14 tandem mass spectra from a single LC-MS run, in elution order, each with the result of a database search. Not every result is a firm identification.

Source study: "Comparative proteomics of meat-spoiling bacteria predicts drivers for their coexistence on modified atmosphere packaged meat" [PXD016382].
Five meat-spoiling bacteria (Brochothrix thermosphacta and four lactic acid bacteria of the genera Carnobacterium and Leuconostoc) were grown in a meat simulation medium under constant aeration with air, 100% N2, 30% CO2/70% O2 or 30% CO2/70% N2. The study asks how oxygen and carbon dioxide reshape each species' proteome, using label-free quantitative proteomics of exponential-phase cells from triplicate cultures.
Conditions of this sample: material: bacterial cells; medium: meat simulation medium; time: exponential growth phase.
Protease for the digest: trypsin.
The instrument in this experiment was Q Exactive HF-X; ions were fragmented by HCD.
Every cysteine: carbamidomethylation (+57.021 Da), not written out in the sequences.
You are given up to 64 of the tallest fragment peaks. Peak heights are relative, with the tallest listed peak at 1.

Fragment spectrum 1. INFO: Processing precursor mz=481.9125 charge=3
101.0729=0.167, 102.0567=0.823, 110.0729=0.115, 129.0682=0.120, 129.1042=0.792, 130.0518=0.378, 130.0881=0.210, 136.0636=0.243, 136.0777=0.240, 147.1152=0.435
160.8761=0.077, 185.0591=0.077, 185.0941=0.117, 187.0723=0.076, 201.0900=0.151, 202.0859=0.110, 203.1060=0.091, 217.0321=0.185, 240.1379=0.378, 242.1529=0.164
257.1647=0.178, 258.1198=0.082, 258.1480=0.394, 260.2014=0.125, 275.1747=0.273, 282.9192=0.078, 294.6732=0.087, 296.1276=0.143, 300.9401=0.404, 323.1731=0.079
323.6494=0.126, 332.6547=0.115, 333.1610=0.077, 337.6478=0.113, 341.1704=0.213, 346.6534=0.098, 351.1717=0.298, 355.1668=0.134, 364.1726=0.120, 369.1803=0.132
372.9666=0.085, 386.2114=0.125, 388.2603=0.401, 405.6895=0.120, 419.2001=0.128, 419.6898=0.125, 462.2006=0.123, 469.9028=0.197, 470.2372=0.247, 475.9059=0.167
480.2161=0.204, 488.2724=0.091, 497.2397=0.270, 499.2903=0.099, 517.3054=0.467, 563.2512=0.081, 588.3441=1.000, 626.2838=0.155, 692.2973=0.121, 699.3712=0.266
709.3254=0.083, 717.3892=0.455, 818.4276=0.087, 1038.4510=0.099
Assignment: E[Dehydrated]KEQETEAEIQK - tentative; EKE[Dehydrated]QETEAEIQK - doubtful
Species: Brochothrix thermosphacta
Annotated peaks for the leading candidate:
- 101.0729: imm Q
- 102.0567: imm E
- 129.1042: y1-H2O
- 130.0881: y1-NH3
- 147.1152: y1
- 185.0941: b3 2+
- 201.0900: internal EA
- 240.1379: b2
- 242.1529: internal IQ
- 257.1647: y2-H2O
- 258.1480: y2-NH3
- 275.1747: y2
- 294.6732: y5 2+
- 351.1717: b3-H2O
- 355.1668: b6-H2O 2+
- 364.1726: b6 2+
- 369.1803: b3
- 386.2114: internal KEQ
- 388.2603: y3
- 419.6898: b7-H2O 2+
- 475.9059: precursor-H2O 3+
- 480.2161: b4-NH3
- 497.2397: b4
- 499.2903: y4-H2O
- 517.3054: y4
- 588.3441: y5
- 626.2838: b5
- 699.3712: y6-H2O
- 709.3254: b6-H2O
- 717.3892: y6
- 818.4276: y7
- 1038.4510: b9-H2O

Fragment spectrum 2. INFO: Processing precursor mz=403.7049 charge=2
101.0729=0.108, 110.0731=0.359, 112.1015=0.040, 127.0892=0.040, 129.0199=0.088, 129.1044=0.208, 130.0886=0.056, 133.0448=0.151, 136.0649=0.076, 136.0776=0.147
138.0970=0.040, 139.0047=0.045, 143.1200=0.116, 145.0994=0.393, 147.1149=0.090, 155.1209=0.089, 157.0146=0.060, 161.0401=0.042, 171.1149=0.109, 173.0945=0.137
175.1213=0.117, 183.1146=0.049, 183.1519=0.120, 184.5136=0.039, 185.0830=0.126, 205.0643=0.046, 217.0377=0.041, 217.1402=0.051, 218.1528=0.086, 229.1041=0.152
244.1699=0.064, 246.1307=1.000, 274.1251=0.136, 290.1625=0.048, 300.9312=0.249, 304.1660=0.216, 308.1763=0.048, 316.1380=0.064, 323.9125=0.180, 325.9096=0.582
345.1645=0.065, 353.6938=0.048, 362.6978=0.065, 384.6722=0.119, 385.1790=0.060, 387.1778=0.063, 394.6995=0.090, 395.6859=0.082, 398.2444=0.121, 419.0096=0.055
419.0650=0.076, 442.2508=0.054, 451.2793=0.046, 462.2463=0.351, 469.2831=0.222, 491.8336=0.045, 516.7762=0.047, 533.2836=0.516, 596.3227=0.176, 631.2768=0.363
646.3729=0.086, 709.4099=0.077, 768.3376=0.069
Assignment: CLAPM[Oxidation]AK - fairly confident
Mass error: +15.6 ppm; Explained intensity: 38%; Backbone bonds with an ion: 5 of 6
Annotated peaks:
- 129.1044: y1-H2O
- 130.0886: y1-NH3
- 133.0448: a1
- 147.1149: y1
- 218.1528: y2
- 246.1307: a2
- 274.1251: b2
- 316.1380: internal APM[Oxidation]
- 345.1645: b3
- 387.1778: internal APM[Oxidation]A
- 394.6995: precursor-H2O 2+
- 398.2444: y4-CH4SO
- 462.2463: y4
- 469.2831: y5-CH4SO
- 533.2836: y5
- 646.3729: y6

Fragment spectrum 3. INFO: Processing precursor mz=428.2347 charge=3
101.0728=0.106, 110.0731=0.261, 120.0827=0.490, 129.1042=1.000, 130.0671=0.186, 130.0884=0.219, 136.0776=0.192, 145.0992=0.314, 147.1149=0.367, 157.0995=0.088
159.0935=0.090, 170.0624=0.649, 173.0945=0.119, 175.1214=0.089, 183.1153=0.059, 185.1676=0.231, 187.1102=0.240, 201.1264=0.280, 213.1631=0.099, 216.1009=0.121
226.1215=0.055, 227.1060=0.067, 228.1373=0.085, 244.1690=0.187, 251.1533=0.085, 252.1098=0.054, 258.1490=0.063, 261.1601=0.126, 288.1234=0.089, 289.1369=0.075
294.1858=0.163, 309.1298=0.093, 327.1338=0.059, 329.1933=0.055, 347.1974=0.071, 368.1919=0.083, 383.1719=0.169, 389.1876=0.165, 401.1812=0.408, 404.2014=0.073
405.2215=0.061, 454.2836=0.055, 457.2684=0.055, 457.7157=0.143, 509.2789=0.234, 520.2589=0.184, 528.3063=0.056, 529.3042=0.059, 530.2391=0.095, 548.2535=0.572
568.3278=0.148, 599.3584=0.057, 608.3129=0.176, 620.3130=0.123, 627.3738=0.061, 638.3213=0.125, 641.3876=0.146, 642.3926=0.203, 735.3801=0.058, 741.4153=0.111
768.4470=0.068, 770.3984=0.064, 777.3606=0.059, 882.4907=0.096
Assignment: TADINSLNGHLK - fairly confident
Mass error: +11.3 ppm; Explained intensity: 26%; Backbone bonds with an ion: 7 of 11; Species: Brochothrix thermosphacta
Annotated peaks:
- 110.0731: imm H
- 129.1042: y1-H2O
- 130.0884: y1-NH3
- 145.0992: a2
- 147.1149: y1
- 173.0945: b2
- 288.1234: b3
- 454.2836: y4
- 568.3278: y5
- 768.4470: y7
- 882.4907: y8

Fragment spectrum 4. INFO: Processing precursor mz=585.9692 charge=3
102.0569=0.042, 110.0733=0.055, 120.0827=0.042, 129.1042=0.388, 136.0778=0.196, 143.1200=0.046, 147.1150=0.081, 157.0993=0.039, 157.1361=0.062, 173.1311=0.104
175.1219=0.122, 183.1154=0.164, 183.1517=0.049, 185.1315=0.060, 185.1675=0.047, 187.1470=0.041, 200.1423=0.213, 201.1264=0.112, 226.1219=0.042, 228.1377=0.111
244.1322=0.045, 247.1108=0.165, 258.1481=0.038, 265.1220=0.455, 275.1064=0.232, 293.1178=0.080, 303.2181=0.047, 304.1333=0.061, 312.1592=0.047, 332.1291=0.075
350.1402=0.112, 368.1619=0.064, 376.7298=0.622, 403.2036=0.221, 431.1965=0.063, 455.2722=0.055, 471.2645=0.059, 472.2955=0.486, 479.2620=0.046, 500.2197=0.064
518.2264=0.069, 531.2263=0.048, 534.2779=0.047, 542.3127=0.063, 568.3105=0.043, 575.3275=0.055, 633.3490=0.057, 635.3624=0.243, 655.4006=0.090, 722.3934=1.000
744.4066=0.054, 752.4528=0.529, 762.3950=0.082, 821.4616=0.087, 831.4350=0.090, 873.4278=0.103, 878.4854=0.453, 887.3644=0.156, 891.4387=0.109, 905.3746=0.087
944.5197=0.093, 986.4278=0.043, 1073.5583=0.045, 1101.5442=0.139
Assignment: TEHYSEGTVPLH[Oxidation]TLR - leaning
Annotated peaks:
- 102.0569: imm E
- 110.0733: imm H
- 136.0778: imm Y
- 175.1219: y1
- 258.1481: internal GTV
- 368.1619: b3
- 376.7298: y6 2+
- 531.2263: b4
- 542.3127: y4
- 655.4006: y5
- 752.4528: y6
- 887.3644: b8-H2O
- 905.3746: b8
- 986.4278: b9-H2O

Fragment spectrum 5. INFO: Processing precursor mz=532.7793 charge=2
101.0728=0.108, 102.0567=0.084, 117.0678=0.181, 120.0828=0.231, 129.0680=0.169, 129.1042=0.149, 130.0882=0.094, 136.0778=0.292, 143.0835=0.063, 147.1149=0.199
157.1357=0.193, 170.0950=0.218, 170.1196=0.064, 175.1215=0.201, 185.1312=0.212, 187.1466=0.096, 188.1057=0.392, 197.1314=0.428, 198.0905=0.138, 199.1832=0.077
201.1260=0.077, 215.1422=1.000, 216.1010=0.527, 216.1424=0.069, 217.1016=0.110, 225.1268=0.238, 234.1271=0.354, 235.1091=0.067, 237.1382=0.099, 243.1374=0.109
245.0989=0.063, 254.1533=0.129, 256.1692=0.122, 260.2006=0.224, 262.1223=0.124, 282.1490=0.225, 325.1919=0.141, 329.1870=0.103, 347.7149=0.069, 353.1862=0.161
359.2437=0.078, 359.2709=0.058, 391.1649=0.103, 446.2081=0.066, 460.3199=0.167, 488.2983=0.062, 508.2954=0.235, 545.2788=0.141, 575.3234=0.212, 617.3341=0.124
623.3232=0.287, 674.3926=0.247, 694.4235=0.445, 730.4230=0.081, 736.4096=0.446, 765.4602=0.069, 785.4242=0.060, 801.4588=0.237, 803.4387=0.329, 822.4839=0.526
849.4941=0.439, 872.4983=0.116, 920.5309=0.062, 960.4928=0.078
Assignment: NFEVTDAIR - leaning
Annotated peaks:
- 102.0567: imm E
- 120.0828: imm F
- 175.1215: y1
- 234.1271: a2
- 245.0989: b2-NH3
- 262.1223: b2
- 329.1870: y6-NH3 2+
- 359.2437: y3
- 391.1649: b3
- 575.3234: y5
- 674.3926: y6
- 785.4242: y7-H2O
- 803.4387: y7

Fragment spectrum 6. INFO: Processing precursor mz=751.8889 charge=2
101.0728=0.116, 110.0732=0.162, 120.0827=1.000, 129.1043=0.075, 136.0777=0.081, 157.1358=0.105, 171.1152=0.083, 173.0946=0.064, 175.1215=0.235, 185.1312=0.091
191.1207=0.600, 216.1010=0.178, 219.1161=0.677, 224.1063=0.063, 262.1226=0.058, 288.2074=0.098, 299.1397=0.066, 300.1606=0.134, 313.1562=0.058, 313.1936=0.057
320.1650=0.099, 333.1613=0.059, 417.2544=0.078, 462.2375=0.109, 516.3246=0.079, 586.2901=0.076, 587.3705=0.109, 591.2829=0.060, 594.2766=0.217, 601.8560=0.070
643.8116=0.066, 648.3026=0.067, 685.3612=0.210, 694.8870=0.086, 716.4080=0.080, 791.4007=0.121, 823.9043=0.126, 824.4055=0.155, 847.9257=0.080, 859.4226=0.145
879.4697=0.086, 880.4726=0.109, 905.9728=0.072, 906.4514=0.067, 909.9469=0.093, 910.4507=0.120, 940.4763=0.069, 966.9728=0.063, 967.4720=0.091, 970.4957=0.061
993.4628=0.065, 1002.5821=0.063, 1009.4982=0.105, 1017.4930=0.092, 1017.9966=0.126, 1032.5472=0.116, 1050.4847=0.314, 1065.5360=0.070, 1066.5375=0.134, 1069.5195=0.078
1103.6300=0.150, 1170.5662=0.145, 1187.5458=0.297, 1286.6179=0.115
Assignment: FAITEEEYTATVK with an M+1 precursor - tentative
Annotated peaks:
- 120.0827: imm F
- 136.0777: imm Y
- 191.1207: a2
- 219.1161: b2
- 940.4763: y8
- 1069.5195: y9
- 1170.5662: y10

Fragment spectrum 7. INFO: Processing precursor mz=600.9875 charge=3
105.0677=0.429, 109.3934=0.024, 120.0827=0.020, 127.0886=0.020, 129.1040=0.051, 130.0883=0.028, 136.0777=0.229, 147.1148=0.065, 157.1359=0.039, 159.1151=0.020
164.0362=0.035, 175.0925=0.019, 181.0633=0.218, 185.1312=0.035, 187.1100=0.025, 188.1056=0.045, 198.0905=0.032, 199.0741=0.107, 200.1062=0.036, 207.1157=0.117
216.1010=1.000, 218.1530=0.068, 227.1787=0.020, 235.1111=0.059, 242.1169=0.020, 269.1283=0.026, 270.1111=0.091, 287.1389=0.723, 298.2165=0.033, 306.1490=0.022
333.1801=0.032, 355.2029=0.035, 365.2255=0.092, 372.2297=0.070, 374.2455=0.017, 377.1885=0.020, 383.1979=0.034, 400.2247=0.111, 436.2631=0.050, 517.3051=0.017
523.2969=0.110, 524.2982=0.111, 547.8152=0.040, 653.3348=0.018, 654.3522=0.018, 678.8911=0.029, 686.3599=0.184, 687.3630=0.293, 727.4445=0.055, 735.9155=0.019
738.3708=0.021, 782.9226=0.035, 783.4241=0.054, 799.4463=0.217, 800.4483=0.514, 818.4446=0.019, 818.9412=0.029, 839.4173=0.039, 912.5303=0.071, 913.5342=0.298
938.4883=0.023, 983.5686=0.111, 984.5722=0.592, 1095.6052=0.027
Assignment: YAAQICHDIPLALGEK with an M+2 precursor - fairly confident
Explained intensity: 12%; Backbone bonds with an ion: 7 of 15
Annotated peaks:
- 129.1040: y1-H2O
- 130.0883: y1-NH3
- 136.0777: imm Y
- 147.1148: y1
- 207.1157: a2
- 235.1111: b2
- 306.1490: b3
- 333.1801: y3
- 517.3051: y5
- 727.4445: y7
- 782.9226: y14 2+
- 783.4241: y14 2+ 13C
- 818.4446: y15 2+
- 818.9412: y15 2+ 13C

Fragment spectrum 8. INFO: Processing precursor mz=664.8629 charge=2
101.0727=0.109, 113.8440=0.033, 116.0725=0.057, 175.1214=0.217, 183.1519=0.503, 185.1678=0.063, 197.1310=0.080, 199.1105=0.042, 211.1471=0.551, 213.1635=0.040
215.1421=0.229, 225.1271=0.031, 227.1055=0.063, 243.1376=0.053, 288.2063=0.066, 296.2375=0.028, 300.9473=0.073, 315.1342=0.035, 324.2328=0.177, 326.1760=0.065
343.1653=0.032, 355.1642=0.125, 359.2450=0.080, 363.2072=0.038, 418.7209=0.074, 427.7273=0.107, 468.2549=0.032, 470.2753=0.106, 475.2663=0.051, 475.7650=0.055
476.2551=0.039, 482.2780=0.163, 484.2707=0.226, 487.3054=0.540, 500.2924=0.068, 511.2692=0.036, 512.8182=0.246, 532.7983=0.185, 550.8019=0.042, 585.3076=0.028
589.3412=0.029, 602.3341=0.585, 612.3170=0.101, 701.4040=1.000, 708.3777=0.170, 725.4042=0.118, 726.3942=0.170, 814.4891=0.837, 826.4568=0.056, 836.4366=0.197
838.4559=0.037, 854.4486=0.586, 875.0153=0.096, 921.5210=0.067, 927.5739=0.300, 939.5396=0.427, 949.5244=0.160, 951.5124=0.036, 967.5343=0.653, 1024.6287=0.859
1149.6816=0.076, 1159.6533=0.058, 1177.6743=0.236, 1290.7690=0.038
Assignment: unassigned

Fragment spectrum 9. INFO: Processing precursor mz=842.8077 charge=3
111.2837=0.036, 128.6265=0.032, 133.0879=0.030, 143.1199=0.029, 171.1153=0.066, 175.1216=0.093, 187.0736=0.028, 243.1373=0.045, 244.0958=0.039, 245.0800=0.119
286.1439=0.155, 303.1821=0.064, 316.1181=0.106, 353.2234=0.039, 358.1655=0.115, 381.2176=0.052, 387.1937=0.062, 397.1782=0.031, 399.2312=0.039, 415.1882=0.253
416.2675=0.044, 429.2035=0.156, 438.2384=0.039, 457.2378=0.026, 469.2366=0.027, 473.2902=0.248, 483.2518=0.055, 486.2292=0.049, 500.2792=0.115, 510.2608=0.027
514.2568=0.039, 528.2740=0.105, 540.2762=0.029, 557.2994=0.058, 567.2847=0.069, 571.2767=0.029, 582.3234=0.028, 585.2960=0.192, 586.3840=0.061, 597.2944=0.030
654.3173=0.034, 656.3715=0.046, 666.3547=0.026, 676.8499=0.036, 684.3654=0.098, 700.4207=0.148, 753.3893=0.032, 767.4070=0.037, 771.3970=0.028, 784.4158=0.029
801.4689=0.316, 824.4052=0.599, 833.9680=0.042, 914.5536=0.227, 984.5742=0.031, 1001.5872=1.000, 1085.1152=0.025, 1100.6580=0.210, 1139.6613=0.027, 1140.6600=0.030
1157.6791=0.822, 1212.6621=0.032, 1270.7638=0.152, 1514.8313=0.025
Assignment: none found

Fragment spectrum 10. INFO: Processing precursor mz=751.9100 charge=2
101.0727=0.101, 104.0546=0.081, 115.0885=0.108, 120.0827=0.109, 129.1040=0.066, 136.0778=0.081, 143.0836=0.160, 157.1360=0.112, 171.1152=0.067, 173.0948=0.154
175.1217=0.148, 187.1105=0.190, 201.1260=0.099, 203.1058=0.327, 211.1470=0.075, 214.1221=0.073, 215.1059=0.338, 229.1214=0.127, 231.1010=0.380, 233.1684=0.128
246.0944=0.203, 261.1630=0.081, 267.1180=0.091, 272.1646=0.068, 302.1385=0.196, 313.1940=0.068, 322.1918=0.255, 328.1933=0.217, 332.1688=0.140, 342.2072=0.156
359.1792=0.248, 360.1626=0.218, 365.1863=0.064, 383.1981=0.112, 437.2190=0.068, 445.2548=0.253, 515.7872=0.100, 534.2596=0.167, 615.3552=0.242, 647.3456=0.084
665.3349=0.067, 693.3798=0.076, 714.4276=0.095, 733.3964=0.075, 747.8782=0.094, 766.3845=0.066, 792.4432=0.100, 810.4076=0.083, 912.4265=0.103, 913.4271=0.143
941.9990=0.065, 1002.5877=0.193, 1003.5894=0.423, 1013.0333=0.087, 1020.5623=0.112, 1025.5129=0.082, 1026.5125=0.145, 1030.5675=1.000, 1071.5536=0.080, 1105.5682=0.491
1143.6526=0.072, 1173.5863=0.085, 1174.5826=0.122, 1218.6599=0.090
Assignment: MN[Deamidated]LIPTVIEQTSR - doubtful; MNLIPTVIEQTSR with an M+1 precursor - doubtful
Annotated peaks for the leading candidate:
- 101.0727: imm Q
- 104.0546: imm M
- 175.1217: y1
- 332.1688: a3
- 360.1626: b3
- 515.7872: y9 2+
- 733.3964: y6
- 1030.5675: y9
- 1143.6526: y10

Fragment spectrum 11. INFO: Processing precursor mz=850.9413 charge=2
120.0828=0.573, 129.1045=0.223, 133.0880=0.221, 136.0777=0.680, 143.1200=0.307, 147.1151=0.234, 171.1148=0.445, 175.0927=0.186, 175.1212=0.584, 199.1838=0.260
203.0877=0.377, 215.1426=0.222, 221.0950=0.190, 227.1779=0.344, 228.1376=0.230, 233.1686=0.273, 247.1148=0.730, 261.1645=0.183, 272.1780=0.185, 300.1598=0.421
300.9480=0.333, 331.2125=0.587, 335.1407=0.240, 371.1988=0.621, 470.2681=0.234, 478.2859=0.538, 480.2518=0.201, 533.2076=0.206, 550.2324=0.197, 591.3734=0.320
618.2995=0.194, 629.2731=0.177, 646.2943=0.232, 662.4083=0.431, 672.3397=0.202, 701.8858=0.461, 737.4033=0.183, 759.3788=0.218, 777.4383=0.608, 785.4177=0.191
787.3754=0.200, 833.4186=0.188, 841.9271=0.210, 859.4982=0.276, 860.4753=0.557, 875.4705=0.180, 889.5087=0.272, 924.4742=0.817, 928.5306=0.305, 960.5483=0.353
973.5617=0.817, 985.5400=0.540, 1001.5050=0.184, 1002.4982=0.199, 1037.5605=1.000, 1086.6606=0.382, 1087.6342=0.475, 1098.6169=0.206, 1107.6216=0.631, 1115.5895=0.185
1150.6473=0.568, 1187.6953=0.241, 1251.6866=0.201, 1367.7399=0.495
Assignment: YGNNTLLM[Oxidation]DALFGVR with an M+1 precursor - confident
Explained intensity: 48%; Backbone bonds with an ion: 12 of 14
Annotated peaks:
- 120.0828: imm F
- 136.0777: imm Y
- 175.1212: y1
- 203.0877: b2-H2O
- 221.0950: b2
- 300.1598: internal DAL
- 331.2125: y3
- 335.1407: b3
- 478.2859: y4
- 533.2076: b5-NH3
- 550.2324: b5
- 591.3734: y5
- 646.2943: b6-NH3
- 662.4083: y6
- 759.3788: b7-NH3
- 777.4383: y7
- 841.9271: precursor-NH3 2+
- 860.4753: y8-CH4SO
- 924.4742: y8
- 973.5617: y9-CH4SO
- 1037.5605: y9
- 1150.6473: y10
- 1187.6953: y11-CH4SO
- 1251.6866: y11

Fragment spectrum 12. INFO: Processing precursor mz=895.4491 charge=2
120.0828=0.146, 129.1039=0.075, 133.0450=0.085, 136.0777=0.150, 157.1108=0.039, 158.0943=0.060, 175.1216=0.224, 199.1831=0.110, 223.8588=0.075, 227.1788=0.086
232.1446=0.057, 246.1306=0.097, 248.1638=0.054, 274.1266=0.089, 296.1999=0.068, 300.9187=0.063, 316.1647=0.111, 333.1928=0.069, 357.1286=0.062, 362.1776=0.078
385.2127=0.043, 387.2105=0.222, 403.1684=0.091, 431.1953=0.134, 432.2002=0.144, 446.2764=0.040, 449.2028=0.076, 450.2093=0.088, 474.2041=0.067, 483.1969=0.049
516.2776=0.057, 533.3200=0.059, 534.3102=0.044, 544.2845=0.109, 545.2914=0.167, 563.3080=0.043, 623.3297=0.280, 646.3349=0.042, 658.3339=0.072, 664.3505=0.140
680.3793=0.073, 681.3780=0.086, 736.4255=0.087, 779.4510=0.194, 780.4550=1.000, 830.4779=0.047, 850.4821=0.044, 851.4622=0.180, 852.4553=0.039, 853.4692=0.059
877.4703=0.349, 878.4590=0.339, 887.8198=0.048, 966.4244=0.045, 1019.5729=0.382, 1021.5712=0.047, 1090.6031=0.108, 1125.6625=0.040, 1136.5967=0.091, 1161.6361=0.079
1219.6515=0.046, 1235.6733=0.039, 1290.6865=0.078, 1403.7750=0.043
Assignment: FGYDAVDGLDEFLVTK with an M+1 precursor - fairly confident
Explained intensity: 13%; Backbone bonds with an ion: 7 of 15; Species: Brochothrix thermosphacta
Annotated peaks:
- 120.0828: imm F
- 129.1039: y1-H2O
- 136.0777: imm Y
- 248.1638: y2
- 483.1969: b4
- 736.4255: y6
- 851.4622: y7
- 1021.5712: y9
- 1136.5967: y10
- 1235.6733: y11

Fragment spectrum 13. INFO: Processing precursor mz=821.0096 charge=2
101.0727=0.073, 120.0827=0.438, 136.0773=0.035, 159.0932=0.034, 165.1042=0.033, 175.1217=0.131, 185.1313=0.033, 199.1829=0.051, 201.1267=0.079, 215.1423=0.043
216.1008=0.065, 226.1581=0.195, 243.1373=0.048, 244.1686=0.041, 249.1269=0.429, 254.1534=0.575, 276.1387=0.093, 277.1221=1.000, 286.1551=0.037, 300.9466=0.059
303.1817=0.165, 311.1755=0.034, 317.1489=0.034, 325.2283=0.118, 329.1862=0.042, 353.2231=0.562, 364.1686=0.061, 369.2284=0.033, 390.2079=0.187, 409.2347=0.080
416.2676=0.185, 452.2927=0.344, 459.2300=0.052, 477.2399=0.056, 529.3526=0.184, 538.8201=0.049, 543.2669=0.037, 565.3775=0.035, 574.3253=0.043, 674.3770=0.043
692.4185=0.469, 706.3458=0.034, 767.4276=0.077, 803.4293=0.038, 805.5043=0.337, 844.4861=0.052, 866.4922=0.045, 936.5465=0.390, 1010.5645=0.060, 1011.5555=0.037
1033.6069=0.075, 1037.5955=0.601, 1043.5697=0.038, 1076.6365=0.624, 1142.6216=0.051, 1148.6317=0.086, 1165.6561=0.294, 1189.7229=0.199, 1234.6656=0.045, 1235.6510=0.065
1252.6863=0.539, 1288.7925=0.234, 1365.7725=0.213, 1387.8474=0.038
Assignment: [Delta:H(2)C(2)]-NLVVLPIVGSTIPHR - leaning
Annotated peaks:
- 175.1217: y1
- 226.1581: a2
- 254.1534: b2
- 325.2283: a3
- 353.2231: b3
- 409.2347: y3
- 452.2927: b4
- 538.8201: y10 2+
- 565.3775: b5
- 767.4276: y7
- 866.4922: y8
- 1076.6365: y10
- 1189.7229: y11
- 1288.7925: y12
- 1387.8474: y13

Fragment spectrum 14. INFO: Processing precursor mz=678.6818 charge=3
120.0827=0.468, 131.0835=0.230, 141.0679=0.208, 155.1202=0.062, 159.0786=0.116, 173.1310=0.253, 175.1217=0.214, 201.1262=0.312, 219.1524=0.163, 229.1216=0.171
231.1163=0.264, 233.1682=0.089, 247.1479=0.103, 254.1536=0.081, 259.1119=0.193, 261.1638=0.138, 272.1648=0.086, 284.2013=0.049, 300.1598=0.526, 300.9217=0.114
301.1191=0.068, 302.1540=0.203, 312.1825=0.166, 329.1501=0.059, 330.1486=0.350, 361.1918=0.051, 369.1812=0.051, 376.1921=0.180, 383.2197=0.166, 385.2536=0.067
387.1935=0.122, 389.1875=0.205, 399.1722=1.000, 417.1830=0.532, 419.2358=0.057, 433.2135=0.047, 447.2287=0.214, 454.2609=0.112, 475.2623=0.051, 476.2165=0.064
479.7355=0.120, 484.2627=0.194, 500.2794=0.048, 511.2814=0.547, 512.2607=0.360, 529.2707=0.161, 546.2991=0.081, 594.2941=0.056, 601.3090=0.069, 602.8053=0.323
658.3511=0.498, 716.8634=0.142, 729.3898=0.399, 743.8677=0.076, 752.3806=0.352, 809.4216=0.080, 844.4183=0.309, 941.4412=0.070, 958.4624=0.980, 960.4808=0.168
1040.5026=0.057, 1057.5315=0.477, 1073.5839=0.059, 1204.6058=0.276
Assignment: SMRTIQQEVDDHIGQFK with an M+2 precursor - tentative
Annotated peaks:
- 120.0827: imm F
- 594.2941: y10 2+
- 729.3898: y6
- 844.4183: y7
- 941.4412: y8-H2O
- 1040.5026: y9-H2O